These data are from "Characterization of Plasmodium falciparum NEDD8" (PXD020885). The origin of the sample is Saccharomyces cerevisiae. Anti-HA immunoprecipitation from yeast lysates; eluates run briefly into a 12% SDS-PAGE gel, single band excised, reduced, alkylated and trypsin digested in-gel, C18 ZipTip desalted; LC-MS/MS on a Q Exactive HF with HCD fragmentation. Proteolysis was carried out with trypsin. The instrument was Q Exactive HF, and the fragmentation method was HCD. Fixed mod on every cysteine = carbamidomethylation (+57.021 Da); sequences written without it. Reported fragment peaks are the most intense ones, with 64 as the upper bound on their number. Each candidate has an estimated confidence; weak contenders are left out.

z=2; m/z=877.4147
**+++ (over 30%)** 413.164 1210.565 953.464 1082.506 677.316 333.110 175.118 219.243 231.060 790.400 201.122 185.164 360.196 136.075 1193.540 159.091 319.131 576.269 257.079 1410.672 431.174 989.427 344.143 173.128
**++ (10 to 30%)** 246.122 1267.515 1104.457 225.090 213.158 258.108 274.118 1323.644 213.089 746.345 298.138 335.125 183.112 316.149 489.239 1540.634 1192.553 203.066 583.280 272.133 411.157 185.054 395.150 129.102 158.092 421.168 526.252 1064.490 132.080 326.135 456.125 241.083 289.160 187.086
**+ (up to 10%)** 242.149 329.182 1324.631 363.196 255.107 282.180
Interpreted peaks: 175.118 -> y1 +R | 289.160 -> y2 +N | 360.196 -> y3 +A | 489.239 -> y4 +E | 576.269 -> y5 +S | 677.316 -> y6 +T | 790.400 -> y7 +L | 953.464 -> y8 +Y | 1082.506 -> y9 +E | 1210.565 -> y10 +Q | 1323.644 -> y11 +I | 1410.672 -> y12 +S | 231.060 -> b2 +DD | 344.143 -> b3 +I | 431.174 -> b4 +S | 158.092 -> y1-NH3 | 272.133 -> y2-NH3 | 1064.490 -> y9-H2O | 1192.553 -> y10-H2O | 1193.540 -> y10-NH3 | 326.135 -> b3-H2O | 413.164 -> b4-H2O | 526.252 -> b5-H2O | 203.066 -> a2 | 316.149 -> a3 | 173.128 -> IS-CO internal | 183.112 -> IS-H2O internal | 201.122 -> IS internal | 242.149 -> IQ internal | 258.108 -> QE internal | 329.182 -> SIQ internal | 421.168 -> QEY internal | 136.075 -> Y immonium
Possible identities:
* DDISIQEYLTSEANR 0.99
PTMs: none
Formula: C73H116N20O30
Calculated mass: 1752.8166 Da
Matched intensity: 62%
Bonds covered: 13 of 14
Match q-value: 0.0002
Source protein: Acetyl-CoA carboxylase (ACC1, Q00955)
Residues: 1349-1363
Residues the ladder does not order: none